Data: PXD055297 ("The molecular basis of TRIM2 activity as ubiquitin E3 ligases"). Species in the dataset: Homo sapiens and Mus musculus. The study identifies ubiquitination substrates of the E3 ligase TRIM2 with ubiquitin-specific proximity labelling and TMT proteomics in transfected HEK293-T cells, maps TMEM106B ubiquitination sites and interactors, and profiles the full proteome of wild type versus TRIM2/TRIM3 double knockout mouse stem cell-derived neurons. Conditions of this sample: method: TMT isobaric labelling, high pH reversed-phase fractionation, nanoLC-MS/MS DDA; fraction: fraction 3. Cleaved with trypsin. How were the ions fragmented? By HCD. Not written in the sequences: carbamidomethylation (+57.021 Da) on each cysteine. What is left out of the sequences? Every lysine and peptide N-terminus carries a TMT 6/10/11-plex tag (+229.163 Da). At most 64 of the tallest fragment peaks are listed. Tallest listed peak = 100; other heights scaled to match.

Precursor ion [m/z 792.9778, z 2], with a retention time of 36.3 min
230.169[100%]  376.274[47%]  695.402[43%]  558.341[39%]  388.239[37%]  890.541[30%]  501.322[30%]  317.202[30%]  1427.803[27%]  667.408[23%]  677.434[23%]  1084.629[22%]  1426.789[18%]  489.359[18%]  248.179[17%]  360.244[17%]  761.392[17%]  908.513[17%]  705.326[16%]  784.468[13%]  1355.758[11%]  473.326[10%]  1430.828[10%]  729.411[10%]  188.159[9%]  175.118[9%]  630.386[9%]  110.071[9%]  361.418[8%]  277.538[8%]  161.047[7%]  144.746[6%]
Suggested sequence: SALGHVNSTIK
Posterior probability: 99%
Error: +0.6 ppm; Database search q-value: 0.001; From protein: Reticulon-4 (Rtn4, Q99P72); Residues: 1064-1074; Protein's organism: Mus musculus; Specificity: one end was not made by the enzyme
Peak assignments: 376.274 (y1) | 489.359 (y2) | 677.434 (y4) | 890.541 (y6) | 1084.629 (y8) | 317.202 (b1) | 388.239 (b2) | 501.322 (b3) | 558.341 (b4) | 695.402 (b5) | 908.513 (b7) | 360.244 (a2) | 473.326 (a3) | 667.408 (a5) | 784.468 (parent-NH3 2+) | 110.071 (H immonium) | 230.169 (tag ion)